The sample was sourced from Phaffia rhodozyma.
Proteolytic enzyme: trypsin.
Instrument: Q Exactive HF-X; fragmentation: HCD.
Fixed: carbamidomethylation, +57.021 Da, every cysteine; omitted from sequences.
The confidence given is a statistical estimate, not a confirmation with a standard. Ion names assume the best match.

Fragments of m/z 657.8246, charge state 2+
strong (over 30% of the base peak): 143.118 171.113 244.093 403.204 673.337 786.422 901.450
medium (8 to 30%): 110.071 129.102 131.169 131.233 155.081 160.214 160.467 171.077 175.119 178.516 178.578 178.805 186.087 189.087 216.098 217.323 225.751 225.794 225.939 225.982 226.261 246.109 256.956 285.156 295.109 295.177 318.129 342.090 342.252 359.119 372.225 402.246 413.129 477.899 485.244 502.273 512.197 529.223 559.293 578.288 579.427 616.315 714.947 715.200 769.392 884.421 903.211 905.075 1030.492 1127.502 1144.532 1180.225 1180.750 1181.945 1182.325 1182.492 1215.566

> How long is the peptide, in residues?
Length: 12 residues.

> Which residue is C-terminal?
Asparagine [N].

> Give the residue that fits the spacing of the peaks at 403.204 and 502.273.
A difference of 99.069 is observed; it matches valine (V), residue mass 99.068.

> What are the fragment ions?
143.118 -> a2, 171.113 -> b2, 186.087 -> int AN, 216.098 -> int NE-CO, 244.093 -> int NE, 285.156 -> b3, 359.119 -> int NED, 403.204 -> y3, 485.244 -> y4-NH3, 502.273 -> y4, 512.197 -> b5-NH3, 529.223 -> b5, 616.315 -> y5, 673.337 -> y6, 769.392 -> y7-NH3, 786.422 -> y7, 884.421 -> y8-NH3, 901.450 -> y8, 1030.492 -> y9, 1127.502 -> y10-NH3, 1144.532 -> y10, 1215.566 -> y11

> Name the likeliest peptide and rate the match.
VANEDLGNVNRN
How sure: almost certain

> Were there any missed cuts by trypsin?
The enzyme failed to cut after R11, giving a count of 1.

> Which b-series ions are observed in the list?
b2, b3 and b5.

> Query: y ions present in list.
y3, y4, y5, y6, y7, y8, y9, y10 and y11.